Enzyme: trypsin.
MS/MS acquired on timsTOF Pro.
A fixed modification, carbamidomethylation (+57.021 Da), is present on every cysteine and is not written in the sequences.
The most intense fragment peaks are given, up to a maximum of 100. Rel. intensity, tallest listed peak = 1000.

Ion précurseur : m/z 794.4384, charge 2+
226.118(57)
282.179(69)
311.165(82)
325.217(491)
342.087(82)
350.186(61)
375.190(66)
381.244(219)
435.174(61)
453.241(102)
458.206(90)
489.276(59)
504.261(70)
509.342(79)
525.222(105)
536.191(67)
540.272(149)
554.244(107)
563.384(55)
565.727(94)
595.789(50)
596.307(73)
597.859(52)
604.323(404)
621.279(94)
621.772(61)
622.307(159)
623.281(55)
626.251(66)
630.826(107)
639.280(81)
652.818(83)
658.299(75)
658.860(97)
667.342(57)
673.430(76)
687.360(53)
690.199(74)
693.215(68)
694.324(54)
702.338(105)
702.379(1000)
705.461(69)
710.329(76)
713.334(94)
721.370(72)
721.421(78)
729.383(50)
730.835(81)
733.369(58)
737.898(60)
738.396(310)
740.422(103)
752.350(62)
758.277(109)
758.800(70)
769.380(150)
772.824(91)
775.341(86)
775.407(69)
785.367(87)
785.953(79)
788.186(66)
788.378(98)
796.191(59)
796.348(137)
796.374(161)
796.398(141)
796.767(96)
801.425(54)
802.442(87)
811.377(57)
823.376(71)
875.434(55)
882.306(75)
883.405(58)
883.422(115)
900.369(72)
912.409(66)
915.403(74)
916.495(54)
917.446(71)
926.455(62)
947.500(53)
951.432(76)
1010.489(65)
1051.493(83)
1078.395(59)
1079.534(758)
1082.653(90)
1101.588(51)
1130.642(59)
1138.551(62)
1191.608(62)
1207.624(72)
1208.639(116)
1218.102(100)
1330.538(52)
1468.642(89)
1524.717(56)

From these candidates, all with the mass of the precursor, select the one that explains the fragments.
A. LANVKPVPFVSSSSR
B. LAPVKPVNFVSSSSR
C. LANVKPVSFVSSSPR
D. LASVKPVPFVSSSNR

Selected: B, LAPVKPVNFVSSSSR. Series b and y, matched ions: 4 for A, 13 for B, 3 for C and 4 for D.

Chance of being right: 99%
Assignments: 702.379 (y13²⁺), 1079.534 (y10), 604.323 (y11²⁺), 381.244 (b4), 622.307 (y6), 769.380 (y7), 540.272 (y10²⁺), 883.422 (y8), 509.342 (b5), 1207.624 (y11), 282.179 (b3), 705.461 (b7), 752.350 (y7-NH3), 737.898 (y14²⁺), 729.383 (y14-NH3²⁺)